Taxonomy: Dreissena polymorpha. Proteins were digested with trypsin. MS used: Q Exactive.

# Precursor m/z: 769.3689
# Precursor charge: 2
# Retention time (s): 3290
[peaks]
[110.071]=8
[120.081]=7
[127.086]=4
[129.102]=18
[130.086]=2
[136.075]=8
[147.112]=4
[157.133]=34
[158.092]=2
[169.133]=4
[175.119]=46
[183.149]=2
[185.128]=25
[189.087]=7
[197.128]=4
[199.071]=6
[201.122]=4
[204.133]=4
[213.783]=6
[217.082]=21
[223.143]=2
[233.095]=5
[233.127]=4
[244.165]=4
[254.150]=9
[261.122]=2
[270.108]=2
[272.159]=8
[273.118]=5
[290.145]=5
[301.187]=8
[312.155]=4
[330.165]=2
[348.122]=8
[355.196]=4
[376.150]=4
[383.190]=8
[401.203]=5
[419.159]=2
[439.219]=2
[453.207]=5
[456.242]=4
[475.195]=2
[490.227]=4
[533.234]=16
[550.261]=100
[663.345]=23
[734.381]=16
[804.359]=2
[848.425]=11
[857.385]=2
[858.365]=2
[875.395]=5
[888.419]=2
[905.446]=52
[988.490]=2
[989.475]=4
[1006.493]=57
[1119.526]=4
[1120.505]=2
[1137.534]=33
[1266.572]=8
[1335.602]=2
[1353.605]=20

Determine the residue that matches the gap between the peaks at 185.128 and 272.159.
With a residue mass of 87.032, serine (S) matches the gap of 87.031.

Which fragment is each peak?
y1 175.119
y2 290.145
y3 453.207
y4 550.261
y5 663.345
y6 734.381
y7 848.425
y8 905.446
y9 1006.493
y10 1137.534
y11 1266.572
y12 1353.605
b2 185.128
b3 272.159
b4 401.203
b8 804.359
b9 875.395
y1-NH3 158.092
y2-NH3 273.118
y4-NH3 533.234
y8-NH3 888.419
y9-NH3 989.475
y10-H2O 1119.526
y10-NH3 1120.505
y12-H2O 1335.602
b3-H2O 254.150
b4-H2O 383.190
b9-H2O 857.385
b9-NH3 858.365
a2 157.133
a3 244.165
int(SE-CO) 189.087
int(SE-H2O) 199.071
int(LS) 201.122
int(SE) 217.082
int(MT) 233.095
int(PY-CO) 233.127
int(PY) 261.122
int(LSE-H2O) 312.155
int(LSE) 330.165
int(SEM) 348.122
int(PYD) 376.150
int(EMTG) 419.159
imm. Y 136.075

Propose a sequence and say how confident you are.
ALSEMTGNALPYDR
Estimated confidence: confident

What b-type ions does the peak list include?
b2, b3, b4, b8 and b9.

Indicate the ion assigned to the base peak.
Peak at m/z 550.261, assigned y4: the last 4 residues (PYDR), charge 1+.